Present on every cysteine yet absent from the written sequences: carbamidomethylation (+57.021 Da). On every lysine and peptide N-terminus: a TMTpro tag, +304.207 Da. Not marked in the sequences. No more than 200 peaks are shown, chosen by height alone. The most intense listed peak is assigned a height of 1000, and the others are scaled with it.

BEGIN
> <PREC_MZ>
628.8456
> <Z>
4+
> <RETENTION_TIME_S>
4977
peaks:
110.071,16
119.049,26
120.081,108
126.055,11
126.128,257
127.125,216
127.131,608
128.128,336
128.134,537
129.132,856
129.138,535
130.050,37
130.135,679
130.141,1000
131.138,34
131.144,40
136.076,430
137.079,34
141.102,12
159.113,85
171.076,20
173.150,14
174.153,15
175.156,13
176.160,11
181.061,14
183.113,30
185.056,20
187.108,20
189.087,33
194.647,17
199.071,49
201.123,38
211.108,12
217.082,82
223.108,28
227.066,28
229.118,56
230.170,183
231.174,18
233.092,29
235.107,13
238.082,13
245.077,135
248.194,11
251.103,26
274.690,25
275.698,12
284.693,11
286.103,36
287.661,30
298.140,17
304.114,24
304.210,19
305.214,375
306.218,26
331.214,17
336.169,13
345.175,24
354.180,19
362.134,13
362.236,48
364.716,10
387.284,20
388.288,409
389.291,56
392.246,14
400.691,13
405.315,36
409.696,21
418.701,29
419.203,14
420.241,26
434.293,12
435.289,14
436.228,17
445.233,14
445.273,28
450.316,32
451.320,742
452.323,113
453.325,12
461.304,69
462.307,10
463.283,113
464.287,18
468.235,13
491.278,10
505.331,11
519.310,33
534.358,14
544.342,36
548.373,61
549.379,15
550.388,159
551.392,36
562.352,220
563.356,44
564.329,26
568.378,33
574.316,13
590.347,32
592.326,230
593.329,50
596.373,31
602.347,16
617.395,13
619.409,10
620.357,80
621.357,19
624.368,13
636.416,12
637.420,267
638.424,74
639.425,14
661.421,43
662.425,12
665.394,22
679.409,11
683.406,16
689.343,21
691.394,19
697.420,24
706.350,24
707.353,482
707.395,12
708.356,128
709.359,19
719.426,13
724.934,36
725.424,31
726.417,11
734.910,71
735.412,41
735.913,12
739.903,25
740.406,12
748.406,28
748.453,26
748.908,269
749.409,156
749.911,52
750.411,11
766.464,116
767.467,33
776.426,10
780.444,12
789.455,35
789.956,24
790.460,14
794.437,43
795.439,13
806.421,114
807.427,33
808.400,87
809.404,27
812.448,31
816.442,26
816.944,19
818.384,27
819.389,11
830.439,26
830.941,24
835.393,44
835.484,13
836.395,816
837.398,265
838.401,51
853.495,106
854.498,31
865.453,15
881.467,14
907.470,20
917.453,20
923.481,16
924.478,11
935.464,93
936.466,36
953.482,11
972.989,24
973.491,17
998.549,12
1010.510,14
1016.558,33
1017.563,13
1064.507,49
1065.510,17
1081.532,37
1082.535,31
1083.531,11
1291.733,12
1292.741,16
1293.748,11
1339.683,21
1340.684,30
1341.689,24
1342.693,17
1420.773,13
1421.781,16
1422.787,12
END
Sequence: GTEDEVEKYSESVK, 0.99
Mods: only the fixed ones | Mass error: +0.3 ppm | Intensity explained: 81% | Backbone bonds with an ion: 13 of 13 | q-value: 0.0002 | Species: Homo sapiens
Ion assignments: 130.141 (reporter ion) | 129.132 (reporter ion) | 836.395 (b5) | 451.320 (y1) | 130.135 (reporter ion) | 127.131 (reporter ion) | 128.134 (reporter ion) | 129.138 (reporter ion) | 707.353 (b4) | 136.076 (immonium Y) | 305.214 (cleaved tag) | 128.128 (reporter ion) | 748.908 (b8 2+) | 637.420 (y3) | 837.398 (b5 isotope) | 126.128 (reporter ion) | 592.326 (b3) | 562.352 (EK internal) | 127.125 (reporter ion) | 550.388 (y2) | 749.409 (b8 2+ isotope) | 245.077 (ED internal) | 708.356 (b4 isotope) | 766.464 (y4) | 463.283 (b2) | 452.323 (y1 isotope) | 853.495 (y5) | 935.464 (b6) | 808.400 (a5) | 159.113 (SV-CO internal) | 217.082 (SE internal) | 638.424 (y3 isotope) | 229.118 (EV internal) | 749.911 (b8 2+ 2nd isotope) | 838.401 (b5 2nd isotope) | 593.329 (b3 isotope) | 199.071 (SE-H2O internal) | 1064.507 (b7) | 362.236 (b1) | 563.356 (EK internal isotope) | 661.421 (VEK internal) | 131.144 (reporter ion) | 201.123 (EV-CO internal) | 544.342 (EK-H2O internal) | 936.466 (b6 isotope) | 286.103 (SES-H2O internal) | 551.392 (y2 isotope) | 724.934 (y7 2+) | 789.455 (y8 2+) | 137.079 (immonium Y isotope) | 131.138 (reporter ion) | 568.378 (KY-CO internal) | 767.467 (y4 isotope) | 1016.558 (y6) | 189.087 (SE-CO internal) | 812.448 (EKYS internal) | 596.373 (KY internal) | 854.498 (y5 isotope) | 233.092 (YS-H2O internal) | 223.108 (YS-CO internal) | 227.066 (ED-H2O internal) | 445.273 (b2-H2O) | 809.404 (a5 isotope) | 818.384 (b5-H2O) | 748.453 (y4-H2O) | 564.329 (a3) | 251.103 (YS internal) | 306.218 (cleaved tag isotope) | 830.439 (b9 2+) | 739.903 (b8-H2O 2+) | 304.114 (SES internal) | 830.941 (b9 2+ isotope) | 789.956 (y8 2+ isotope) | 972.989 (b12-H2O 2+) | 665.394 (KYS-H2O internal) | 689.343 (b4-H2O) | 187.108 (SV internal) | 907.470 (a6) | 917.453 (b6-H2O) | 709.359 (b4 2nd isotope) | 464.287 (b2 isotope) | 1065.510 (b7 isotope) | 973.491 (b12-H2O 2+ isotope) | 683.406 (KYS internal) | 534.358 (EK-CO internal) | 435.289 (a2) | 790.460 (EVEK internal) | 639.425 (y3 2nd isotope) | 574.316 (b3-H2O) | 1017.563 (y6 isotope) | 835.484 (y5-H2O) | 453.325 (y1 2nd isotope) | 780.444 (y8-H2O 2+) | 740.406 (b8-H2O 2+ isotope) | 662.425 (VEK internal isotope) | 275.698 (y2 2+) | 434.293 (y1-NH3) | 211.108 (EV-H2O internal) | 998.549 (y6-H2O) | 750.411 (b8 2+ 3rd isotope) | 819.389 (b5-H2O isotope) | 619.409 (y3-H2O)

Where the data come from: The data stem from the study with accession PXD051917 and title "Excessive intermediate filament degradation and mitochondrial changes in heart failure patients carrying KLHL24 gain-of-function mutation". This one is from Homo sapiens. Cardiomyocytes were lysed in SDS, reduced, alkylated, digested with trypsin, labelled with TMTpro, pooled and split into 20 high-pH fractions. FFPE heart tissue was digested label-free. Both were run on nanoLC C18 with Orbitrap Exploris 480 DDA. The protein sample was treated with trypsin for digestion. Precursors were fragmented using HCD; instrument: Orbitrap Exploris 480.